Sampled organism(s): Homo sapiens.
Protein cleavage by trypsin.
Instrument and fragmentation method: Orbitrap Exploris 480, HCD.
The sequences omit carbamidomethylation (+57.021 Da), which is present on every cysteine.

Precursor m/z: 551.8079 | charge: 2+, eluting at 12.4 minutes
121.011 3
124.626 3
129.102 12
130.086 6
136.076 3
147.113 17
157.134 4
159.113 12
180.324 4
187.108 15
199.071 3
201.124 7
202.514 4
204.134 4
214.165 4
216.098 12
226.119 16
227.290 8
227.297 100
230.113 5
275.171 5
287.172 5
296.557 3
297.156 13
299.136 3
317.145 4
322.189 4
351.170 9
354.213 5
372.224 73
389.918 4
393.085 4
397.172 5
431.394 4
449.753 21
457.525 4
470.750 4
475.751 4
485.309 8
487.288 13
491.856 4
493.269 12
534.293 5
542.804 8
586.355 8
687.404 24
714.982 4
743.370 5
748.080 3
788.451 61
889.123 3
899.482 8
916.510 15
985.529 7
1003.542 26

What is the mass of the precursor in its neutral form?
It is 1101.601 Da, since (m/z − 1.00728) × 2 gives that value.

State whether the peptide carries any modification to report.
Negative.

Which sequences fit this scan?
VSQTTTLPQK
Estimated confidence: 99%

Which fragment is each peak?
129.102 y1-H2O; 130.086 y1-NH3; 147.113 y1; 159.113 a2; 187.108 b2; 216.098 SQ internal; 226.119 PQ internal; 230.113 QT internal; 275.171 y2; 287.172 a3; 297.156 b3-H2O; 299.136 SQT-H2O internal; 317.145 SQT internal; 354.213 y3-H2O; 372.224 y3; 449.753 y8-H2O²⁺; 485.309 y4; 493.269 y9-H2O²⁺; 542.804 p-H2O²⁺; 586.355 y5; 687.404 y6; 788.451 y7; 899.482 y8-NH3; 916.510 y8; 985.529 y9-H2O; 1003.542 y9

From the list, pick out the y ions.
y1, y2, y3, y4, y5, y6, y7, y8 and y9.

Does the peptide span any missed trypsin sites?
Missed cleavages: none.

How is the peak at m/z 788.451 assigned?
The signal at m/z 788.451 is annotated y7: the last 7 residues (TTTLPQK), charge 1+.

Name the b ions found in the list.
b2.